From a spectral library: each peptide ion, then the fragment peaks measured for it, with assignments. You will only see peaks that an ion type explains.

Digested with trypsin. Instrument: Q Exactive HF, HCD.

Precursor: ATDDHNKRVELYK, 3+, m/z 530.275
110.072 | 194 <H immonium>
129.102 | 1000 <y1-H2O>
130.086 | 384 <y1-NH3>
136.076 | 372 <Y immonium>
145.097 | 626 <a2>
147.113 | 441 <y1>
155.082 | 186 <b2-H2O>
173.092 | 393 <b2>
310.176 | 219 <y2>
434.569 | 115 <y10+++>
472.912 | 133 <y11+++>
506.595 | 288 <y12+++>
524.272 | 178 <parent-H2O+++>
524.604 | 203 <parent-H2O+++ iso1>
525.309 | 115 <y8++>
593.838 | 779 <y9++>
640.323 | 127 <b11++>
642.346 | 165 <y10-H2O++>
642.843 | 194 <y10-NH3++>
651.351 | 553 <y10++>
699.859 | 288 <y11-H2O++>
700.359 | 353 <y11-H2O++ iso1>
708.865 | 748 <y11++>
721.853 | 148 <b12++>
750.385 | 144 <y12-H2O++>
759.388 | 333 <y12++>
How sure: 0.99

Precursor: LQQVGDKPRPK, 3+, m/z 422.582
129.103 | 698 <y1-H2O>
147.113 | 78 <y1>
225.124 | 92 <b2-NH3>
242.150 | 258 <b2>
244.167 | 89 <y2>
254.161 | 89 <int(PR)>
313.210 | 106 <y5++>
399.235 | 141 <y7++>
448.770 | 157 <y8++>
497.320 | 876 <y4>
503.795 | 551 <y9-H2O++>
504.288 | 554 <y9-NH3++>
512.799 | 160 <y9++>
567.822 | 495 <y10-H2O++>
568.317 | 1000 <y10-NH3++>
576.827 | 163 <y10++>
625.415 | 490 <y5>
797.463 | 537 <y7>
896.532 | 264 <y8>
How sure: 0.99